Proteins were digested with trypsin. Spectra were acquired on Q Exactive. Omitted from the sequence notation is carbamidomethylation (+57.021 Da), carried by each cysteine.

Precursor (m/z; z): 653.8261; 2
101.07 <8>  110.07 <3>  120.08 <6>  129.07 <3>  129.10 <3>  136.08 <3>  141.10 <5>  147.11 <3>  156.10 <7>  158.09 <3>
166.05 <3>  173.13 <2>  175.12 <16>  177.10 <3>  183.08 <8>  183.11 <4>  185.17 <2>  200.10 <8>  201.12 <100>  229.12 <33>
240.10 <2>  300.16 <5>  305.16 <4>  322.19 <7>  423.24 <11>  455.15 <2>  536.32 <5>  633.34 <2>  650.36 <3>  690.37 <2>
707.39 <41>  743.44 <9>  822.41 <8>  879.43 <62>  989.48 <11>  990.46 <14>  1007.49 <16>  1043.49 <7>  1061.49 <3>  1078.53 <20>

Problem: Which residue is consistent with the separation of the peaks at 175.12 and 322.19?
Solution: The match is phenylalanine (F): gap 147.07, residue mass 147.07.

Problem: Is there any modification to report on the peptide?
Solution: No modification to report.

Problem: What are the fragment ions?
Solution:
175.12: y1
322.19: y2
423.24: y3
536.32: y4
650.36: y5
707.39: y6
822.41: y7
879.43: y8
1007.49: y9
1078.53: y10
229.12: b2
300.16: b3
158.09: y1-NH3
305.16: y2-NH3
633.34: y5-NH3
690.37: y6-NH3
989.48: y9-H2O
990.46: y9-NH3
1061.49: y10-NH3
201.12: a2
200.10: internal-AQ
101.07: Imm-Q
120.08: Imm-F

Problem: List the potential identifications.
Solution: DIAQGDGNLTFR
Match confidence: 99%
Could also be: none

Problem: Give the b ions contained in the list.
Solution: b2 and b3.

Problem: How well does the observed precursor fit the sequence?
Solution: The expected m/z is 653.8229, making the error +4.8 ppm.

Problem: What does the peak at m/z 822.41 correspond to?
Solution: m/z 822.41 is labelled y7, which refers to the last 7 residues (DGNLTFR), charge 1+.

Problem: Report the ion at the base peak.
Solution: The signal at m/z 201.12 is annotated a2: the first 2 residues (DI), charge 1+, minus CO.